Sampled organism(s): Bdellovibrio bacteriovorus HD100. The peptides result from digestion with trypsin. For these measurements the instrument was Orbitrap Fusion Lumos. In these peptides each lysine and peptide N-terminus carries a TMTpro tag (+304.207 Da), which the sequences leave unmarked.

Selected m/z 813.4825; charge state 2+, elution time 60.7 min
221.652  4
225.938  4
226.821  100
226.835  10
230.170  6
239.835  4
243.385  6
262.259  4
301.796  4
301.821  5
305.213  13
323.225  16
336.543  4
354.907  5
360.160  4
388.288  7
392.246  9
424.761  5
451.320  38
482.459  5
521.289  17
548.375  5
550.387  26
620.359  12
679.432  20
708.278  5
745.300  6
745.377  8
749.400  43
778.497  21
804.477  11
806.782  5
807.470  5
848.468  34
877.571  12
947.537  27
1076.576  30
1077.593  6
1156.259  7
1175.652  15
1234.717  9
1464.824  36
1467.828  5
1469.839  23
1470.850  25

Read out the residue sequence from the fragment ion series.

The precursor, m/z 813.4825 with charge state 2+, has neutral mass 1624.950 Da.

From the C-terminus, the y series, with water plus one proton (19.018) as its origin:
y1 451.320: +432.302 = K(+304.21)
y2 550.387: +99.067 = V
y3 679.432: +129.045 = E
y4 778.497: +99.065 = V
y5 877.571: +99.074 = V
y 1234.717: +357.146 = residues not identified by this step
Final y -> MH+: 391.24 = S with the terminal +304.21

b fragments, read from the N-terminus, starting with one proton (1.007):
b1 392.246: +391.239 = S with the terminal +304.21
b2 521.289: +129.043 = E
b3 620.359: +99.070 = V
b4 749.400: +129.041 = E
b5 848.468: +99.068 = V
b6 947.537: +99.069 = V
b7 1076.576: +129.039 = E
b8 1175.652: +99.076 = V
Spacing between the final b ion and MH+ minus water: 432.30 = K(+304.21)

The assignment is SEVEVVEVK, and calculation gives its mass as 1624.953 Da.

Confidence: near certain, 99%
Identified fragments: b4 at 749.400, y1 at 451.320, b5 at 848.468, b7 at 1076.576, b6 at 947.537, y2 at 550.387, y4 at 778.497, y3 at 679.432, b2 at 521.289, b8 at 1175.652, cleaved tag at 305.213, y5 at 877.571, b3 at 620.359, precursor-H2O^2+ at 804.477, b1 at 392.246, y8 at 1234.717